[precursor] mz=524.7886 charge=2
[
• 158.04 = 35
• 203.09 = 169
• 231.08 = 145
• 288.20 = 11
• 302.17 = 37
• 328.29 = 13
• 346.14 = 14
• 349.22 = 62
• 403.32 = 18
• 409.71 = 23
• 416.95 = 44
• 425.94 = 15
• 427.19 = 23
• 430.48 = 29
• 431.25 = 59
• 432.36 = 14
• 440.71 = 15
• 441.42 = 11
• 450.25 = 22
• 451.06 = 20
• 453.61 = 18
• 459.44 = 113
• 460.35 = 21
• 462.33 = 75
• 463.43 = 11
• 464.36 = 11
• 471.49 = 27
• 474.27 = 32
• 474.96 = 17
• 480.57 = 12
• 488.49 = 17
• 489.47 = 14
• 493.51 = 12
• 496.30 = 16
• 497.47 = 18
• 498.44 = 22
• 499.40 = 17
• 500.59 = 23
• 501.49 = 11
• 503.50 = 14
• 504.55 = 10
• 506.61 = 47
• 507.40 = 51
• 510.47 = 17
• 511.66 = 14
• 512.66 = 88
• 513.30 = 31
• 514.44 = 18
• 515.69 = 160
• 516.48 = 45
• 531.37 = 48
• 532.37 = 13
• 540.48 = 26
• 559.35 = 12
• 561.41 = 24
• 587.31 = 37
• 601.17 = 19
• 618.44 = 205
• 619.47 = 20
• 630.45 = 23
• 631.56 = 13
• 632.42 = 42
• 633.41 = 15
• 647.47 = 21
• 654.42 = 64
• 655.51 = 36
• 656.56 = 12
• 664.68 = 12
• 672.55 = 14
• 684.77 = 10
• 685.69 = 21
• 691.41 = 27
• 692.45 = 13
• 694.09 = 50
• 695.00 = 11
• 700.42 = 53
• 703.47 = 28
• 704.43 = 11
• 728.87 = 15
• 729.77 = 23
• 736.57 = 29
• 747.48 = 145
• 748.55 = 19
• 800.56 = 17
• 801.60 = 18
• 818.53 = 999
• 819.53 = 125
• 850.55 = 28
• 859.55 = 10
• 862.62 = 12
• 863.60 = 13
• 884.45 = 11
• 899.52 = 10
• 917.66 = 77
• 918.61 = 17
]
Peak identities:
ion	m/z
y3 +TTK	349.22
y4 +L	462.33
y5 +V	561.41
y6 +G	618.44
y7 +E	747.48
y8 +A	818.53
y9 +V	917.66
y9^2	459.44
b2 +MV	231.08
b3 +A	302.17
b4 +E	431.25
b6 +GV	587.31
b7 +L	700.42
a2	203.09
precursor-18^2	515.69
b4 isotope	432.36
y4 isotope	463.43
y6 isotope	619.47
y7 isotope	748.55
y8 isotope	819.53
y9 isotope	918.61
Ranking:
1) MVAEGVLTTK, probability 99%
Molecular formula: C45H81N11O15S; Calculated monoisotopic mass: 1047.5634 Da; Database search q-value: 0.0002; Observed mass: 1047.563 Da; Residues the ladder does not order: T8-K10

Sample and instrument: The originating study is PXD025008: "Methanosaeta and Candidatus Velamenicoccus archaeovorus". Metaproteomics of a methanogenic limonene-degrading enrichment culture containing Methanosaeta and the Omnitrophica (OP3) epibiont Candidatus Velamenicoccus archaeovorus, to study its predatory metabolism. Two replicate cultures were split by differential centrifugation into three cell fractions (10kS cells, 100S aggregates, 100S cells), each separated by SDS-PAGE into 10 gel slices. Conditions of this sample: run type: fraction series; organism: Methanosaeta and Candidatus Velamenicoccus archaeovorus (enrichment culture); material: cells; medium: methanogenic medium with limonene as carbon source; extract: 10 000 S pellet (10kS cells); fraction: gel slice 02. Proteins were digested with trypsin. Instrument = LTQ Orbitrap Velos; fragmentation = CID. Expect fragment mass errors of up to 0.5 m/z.